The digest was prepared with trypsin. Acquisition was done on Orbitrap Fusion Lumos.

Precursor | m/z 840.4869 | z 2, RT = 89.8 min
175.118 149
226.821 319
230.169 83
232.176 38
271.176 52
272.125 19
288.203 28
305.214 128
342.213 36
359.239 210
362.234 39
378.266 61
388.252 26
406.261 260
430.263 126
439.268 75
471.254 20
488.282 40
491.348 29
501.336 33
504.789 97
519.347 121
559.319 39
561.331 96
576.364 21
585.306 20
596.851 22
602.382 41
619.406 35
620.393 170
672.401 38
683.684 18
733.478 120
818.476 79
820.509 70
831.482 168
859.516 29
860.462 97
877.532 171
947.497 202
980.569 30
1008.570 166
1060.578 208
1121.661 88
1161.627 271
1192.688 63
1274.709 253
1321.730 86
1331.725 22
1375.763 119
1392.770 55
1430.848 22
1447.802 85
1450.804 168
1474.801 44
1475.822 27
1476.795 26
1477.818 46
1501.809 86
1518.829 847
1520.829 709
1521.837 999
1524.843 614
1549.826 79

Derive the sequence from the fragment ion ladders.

The uncharged mass of the precursor at m/z 840.4869 (2+) is 1678.959 Da.

y fragments, read from the C-terminus, starting with one water and one proton (19.018):
y1 175.118: +156.100 = R
y2 288.203: +113.085 = L/I
y3 359.239: +71.036 = A
y4 488.282: +129.043 = E
y5 559.319: +71.037 = A
y6 672.401: +113.082 = L/I
y8 860.462: +188.061 = a gap, perhaps G + M, or S + T
y9 947.497: +87.035 = S
y10 1060.578: +113.081 = L/I
y11 1161.627: +101.049 = T
y12 1274.709: +113.082 = L/I
From: last y ion; to: whole peptide (MH+); difference: 405.26 = T with the terminal +304.21

b series | from N-terminus | start H+ (1.007):
b1 406.261: +405.254 = T with the terminal +304.21
b2 519.347: +113.086 = L/I
b3 620.393: +101.046 = T
b4 733.478: +113.085 = L/I
b5 820.509: +87.031 = S
b6 877.532: +57.023 = G
b7 1008.570: +131.038 = M
b8 1121.661: +113.091 = L/I
b9 1192.688: +71.027 = A
b10 1321.730: +129.042 = E
b11 1392.770: +71.040 = A
The last b ion falls 269.19 short of MH+ minus water, which corresponds to a gap, perhaps L/I + R

Match = [TMTpro]-TLTLSGMLAEAIR, mass (calc.) = 1678.961 Da. The steps do not tell L from I, so the letters chosen there are not shown by the ladders.

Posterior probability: 99%
Peak labels: 175.118 [y1]; 288.203 [y2]; 359.239 [y3]; 488.282 [y4]; 559.319 [y5]; 672.401 [y6]; 860.462 [y8]; 947.497 [y9]; 1060.578 [y10]; 1161.627 [y11]; 1274.709 [y12]; 406.261 [b1]; 519.347 [b2]; 620.393 [b3]; 733.478 [b4]; 820.509 [b5]; 877.532 [b6]; 1008.570 [b7]; 1121.661 [b8]; 1192.688 [b9]; 1321.730 [b10]; 1392.770 [b11]; 271.176 [y2-NH3]; 342.213 [y3-NH3]; 471.254 [y4-NH3]; 501.336 [b2-H2O]; 602.382 [b3-H2O]; 859.516 [b6-H2O]; 378.266 [a1]; 491.348 [a2]; 980.569 [a7]; 831.482 [p-H2O++]; 272.125 [internal AEA]; 305.214 [whole tag]